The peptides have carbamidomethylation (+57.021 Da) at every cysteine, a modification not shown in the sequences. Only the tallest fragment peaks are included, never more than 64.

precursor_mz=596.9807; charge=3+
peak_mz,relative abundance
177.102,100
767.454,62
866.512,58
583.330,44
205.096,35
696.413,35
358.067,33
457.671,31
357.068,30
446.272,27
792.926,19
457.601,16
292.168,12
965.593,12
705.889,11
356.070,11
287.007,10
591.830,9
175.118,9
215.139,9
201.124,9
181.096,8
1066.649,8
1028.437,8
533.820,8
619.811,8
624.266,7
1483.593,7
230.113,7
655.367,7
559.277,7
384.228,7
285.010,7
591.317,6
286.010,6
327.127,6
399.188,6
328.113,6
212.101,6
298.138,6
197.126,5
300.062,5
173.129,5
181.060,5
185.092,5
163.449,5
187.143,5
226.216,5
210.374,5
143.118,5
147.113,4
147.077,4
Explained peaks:
- a2, 177.10
- y7, 767.45
- y8, 866.51
- y5, 583.33
- b2, 205.10
- y6, 696.41
- y4, 446.27
- y15++, 792.93
- y5++, 292.17
- y9, 965.59
- y13++, 705.89
- y1, 175.12
- internal TV, 201.12
- y10, 1066.65
- y10++, 533.82
- internal TQ, 230.11
- y12++, 655.37
- y7++, 384.23
- internal TQ-H2O, 212.10
- internal TV-CO, 173.13
Proposed peptide: GFSSTQDTVVALHALSR (almost certain, 99%)
Mods: none | Elemental formula: C77H125N23O26 | Calculated mass: 1787.9166 Da | Error: +2.0 ppm | Intensity explained: 63% | Species: Homo sapiens | Observed mass: 1787.920 Da | Order not shown by the fragments: G1-F2, Q6-D7, A14-S16

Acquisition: The sample originates from Homo sapiens. Conditions of this sample: strain: U2OS; material: whole cell lysate; method: SILAC (light vs heavy arginine), Q Exactive Top10 DDA. Fragmented using HCD.